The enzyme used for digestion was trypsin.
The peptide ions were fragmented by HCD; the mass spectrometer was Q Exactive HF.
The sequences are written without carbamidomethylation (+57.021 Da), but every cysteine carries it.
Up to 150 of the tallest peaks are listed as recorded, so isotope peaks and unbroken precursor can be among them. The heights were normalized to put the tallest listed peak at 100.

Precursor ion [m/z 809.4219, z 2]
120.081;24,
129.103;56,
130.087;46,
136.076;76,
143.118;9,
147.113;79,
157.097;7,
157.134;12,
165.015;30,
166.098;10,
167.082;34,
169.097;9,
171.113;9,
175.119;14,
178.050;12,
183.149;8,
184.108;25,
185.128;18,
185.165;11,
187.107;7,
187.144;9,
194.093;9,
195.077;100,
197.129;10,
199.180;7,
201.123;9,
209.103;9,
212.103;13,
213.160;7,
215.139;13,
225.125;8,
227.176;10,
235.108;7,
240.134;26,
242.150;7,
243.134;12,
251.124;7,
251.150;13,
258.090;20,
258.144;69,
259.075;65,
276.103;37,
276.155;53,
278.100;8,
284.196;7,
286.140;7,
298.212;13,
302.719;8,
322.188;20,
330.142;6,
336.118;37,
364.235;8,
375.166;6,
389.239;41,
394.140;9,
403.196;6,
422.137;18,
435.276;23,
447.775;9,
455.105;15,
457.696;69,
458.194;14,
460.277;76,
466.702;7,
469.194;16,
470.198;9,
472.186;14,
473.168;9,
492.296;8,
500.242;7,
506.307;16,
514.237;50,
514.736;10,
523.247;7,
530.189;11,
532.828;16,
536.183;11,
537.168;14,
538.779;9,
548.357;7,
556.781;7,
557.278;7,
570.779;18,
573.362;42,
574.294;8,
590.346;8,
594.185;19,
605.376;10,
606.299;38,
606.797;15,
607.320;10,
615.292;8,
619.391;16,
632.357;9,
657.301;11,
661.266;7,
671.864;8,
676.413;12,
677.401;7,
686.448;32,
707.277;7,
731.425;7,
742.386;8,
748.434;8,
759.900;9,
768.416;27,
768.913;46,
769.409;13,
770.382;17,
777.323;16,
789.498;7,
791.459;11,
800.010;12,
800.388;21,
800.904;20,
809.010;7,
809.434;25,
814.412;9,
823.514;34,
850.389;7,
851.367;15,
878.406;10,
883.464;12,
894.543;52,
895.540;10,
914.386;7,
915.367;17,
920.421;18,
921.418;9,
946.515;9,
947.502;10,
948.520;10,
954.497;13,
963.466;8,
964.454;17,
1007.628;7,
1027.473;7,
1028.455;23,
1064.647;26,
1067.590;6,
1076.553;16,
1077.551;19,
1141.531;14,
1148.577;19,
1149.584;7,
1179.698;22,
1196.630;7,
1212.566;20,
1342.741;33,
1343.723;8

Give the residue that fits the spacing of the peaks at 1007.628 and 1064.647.
Delta = 57.019; match: glycine (G) (residue mass 57.021).

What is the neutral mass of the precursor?
A neutral mass of 1616.829 Da follows from (m/z − 1.00728) × 2.

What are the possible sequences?
QM(+15.99)YDGIAHLIALEK (prob. 0.99)

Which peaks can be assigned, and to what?
147.113  y1
460.277  y4
136.076  Y immonium
258.144  y2-H2O
457.696  b8-H2O++
259.075  b2-NH3
129.103  y1-H2O
276.155  y2
894.543  y8
514.237  b9-H2O++
130.087  y1-NH3
573.362  y5
389.239  y3
606.299  b11-H2O++
276.103  b2
336.118  internal YDG
823.514  y7
1342.741  y12
686.448  y6
1064.647  y10
1028.455  b9-NH3
322.188  internal IAH
1212.566  b11-NH3
800.904  p-NH3++
258.090  b2-H2O
594.185  b5-NH3
570.779  b10-H2O++
422.137  b3-NH3
185.128  internal IA
915.367  b8-NH3
777.323  b7-H2O
532.828  y10++
606.797  b11-H2O++ M+1
537.168  b4-NH3
458.194  b8-H2O++ M+1
1141.531  b10-NH3
212.103  b2-CH4SO
298.212  internal LIA
251.150  internal HL
215.139  internal LE-CO
157.134  internal IA-CO
243.134  internal LE
536.183  b4-H2O
227.176  internal LI
895.540  y8 M+1
514.736  b9-H2O++ M+1
447.775  y8++
143.118  internal GI-CO
171.113  internal GI
209.103  internal AH
364.235  internal HLI
225.125  internal LE-H2O
590.346  y11++
1027.473  b9-H2O
523.247  b9++
199.180  internal LI-CO
286.140  internal DGI
707.277  b6-NH3
466.702  b8++
242.150  internal GIA
1007.628  y9
914.386  b8-H2O
375.166  b3-CH4SO

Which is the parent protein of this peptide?
Probable arginine kinase F46H5.3 (F46H5.3, Q10454, Caenorhabditis elegans), residues 381 to 394.

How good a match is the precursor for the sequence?
The calculated m/z is 809.4189, so the error is +3.7 ppm.

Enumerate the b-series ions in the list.
b2, b8 and b9.

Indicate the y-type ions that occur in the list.
y1, y2, y3, y4, y5, y6, y7, y8, y9, y10, y11 and y12.